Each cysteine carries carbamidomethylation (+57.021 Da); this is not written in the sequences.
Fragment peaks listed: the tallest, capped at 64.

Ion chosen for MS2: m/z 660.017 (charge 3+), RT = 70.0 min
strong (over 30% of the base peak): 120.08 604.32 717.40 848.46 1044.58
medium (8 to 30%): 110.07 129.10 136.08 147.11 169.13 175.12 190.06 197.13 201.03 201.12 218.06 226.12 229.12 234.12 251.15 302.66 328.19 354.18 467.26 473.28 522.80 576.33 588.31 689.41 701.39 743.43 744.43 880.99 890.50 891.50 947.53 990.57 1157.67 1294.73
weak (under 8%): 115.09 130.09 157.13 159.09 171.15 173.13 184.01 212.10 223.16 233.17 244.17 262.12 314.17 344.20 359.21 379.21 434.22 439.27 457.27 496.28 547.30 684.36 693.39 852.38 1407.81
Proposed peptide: GCPQQIHIPVFLDALNR (high)
Molecular formula: C88H140N26O24S | Intensity explained: 63% | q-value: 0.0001 | Protein: 4Fe-4S dicluster domain-containing protein (GQ588_04075, A0A857DF23) | Position in protein: 300-316 | Observed mass: 1977.029 Da
Peak labels:
  110.07 imm(H)
  120.08 imm(F)
  169.13 internal PV-CO
  175.12 y1
  190.06 a2
  197.13 internal PV
  218.06 b2
  223.16 internal IH-CO
  226.12 internal PQ
  251.15 internal IH
  344.20 internal PVF
  354.18 internal PQQ
  379.21 internal QIH
  467.26 internal PQQI
  473.28 y4
  522.80 y9++
  588.31 y5
  604.32 internal PQQIH
  701.39 y6
  717.40 internal PQQIHI
  848.46 y7
  880.99 y15++
  947.53 y8
  1044.58 y9
  1157.67 y10
  1294.73 y11
  1407.81 y12
Likely interfering peptide: IDVVFPVIADTK, 2+, precursor 658.88. Ions: y1 147.11, b2 229.12, b3 328.19, y4 434.22, y5 547.30, y7 743.43, y8 890.50

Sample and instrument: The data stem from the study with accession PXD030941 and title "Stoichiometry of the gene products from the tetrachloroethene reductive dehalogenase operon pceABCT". Organism: Dehalobacter restrictus. The digesting enzyme was trypsin. The fragmentation method was HCD, and the measurements were made on Orbitrap Exploris 480.